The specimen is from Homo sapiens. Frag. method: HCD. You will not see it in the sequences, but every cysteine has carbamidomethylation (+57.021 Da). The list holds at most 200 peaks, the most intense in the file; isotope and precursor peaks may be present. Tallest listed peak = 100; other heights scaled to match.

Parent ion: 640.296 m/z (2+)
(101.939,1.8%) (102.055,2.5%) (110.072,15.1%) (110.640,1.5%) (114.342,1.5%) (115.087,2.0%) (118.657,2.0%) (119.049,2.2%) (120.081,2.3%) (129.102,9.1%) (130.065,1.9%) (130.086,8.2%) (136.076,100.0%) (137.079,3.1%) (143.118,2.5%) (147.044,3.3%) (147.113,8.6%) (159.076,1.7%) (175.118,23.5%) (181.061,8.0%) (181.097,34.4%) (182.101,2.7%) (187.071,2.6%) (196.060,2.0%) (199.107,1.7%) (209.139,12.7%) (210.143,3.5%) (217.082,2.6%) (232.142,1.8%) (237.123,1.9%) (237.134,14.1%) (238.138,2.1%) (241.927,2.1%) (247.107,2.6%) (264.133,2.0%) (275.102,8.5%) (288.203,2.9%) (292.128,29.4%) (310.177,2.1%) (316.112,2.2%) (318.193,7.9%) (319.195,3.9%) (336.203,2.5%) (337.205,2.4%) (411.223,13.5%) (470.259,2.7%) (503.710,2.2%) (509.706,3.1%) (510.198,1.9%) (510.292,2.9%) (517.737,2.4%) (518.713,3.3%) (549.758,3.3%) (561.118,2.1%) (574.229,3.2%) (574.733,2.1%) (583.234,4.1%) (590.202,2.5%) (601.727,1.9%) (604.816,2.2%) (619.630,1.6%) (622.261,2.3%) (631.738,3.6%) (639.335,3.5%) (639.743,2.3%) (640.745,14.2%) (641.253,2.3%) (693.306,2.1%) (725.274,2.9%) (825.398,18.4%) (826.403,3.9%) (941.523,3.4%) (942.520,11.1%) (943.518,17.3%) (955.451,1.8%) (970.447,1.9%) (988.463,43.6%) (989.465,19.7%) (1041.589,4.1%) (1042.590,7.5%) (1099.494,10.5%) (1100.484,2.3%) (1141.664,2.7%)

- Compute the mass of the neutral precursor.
  1278.577 Da; that is (m/z − 1.00728) times 2.

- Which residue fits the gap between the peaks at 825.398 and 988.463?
  A gap of 163.065 fits tyrosine (Y), residue mass 163.063.

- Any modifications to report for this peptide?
  No modification to report.

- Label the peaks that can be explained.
  immonium E at 102.055 | y1-H2O at 129.102 | y1-NH3 at 130.086 | immonium Y at 136.076 | immonium Y M+1 at 137.079 | y1 at 147.113 | internal-GE-CO at 159.076 | internal-GE at 187.071 | a2 at 264.133 | b2-NH3 at 275.102 | b2 at 292.128 | y2 at 310.177 | internal-GEE at 316.112 | y3 at 411.223 | y4 at 510.292 | y9-H2O++ at 549.758 | y7 at 825.398 | y7 M+1 at 826.403 | y8-H2O at 970.447 | y8 at 988.463 | y8 M+1 at 989.465 | y9-NH3 at 1099.494

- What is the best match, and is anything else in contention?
  YQYGEEVTYK, 99%

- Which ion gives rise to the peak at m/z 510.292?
  Ion: y4. m/z: 510.292. Corresponds to the last 4 residues (VTYK), charge 1+.

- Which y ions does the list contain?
  y1, y2, y3, y4, y7 and y8.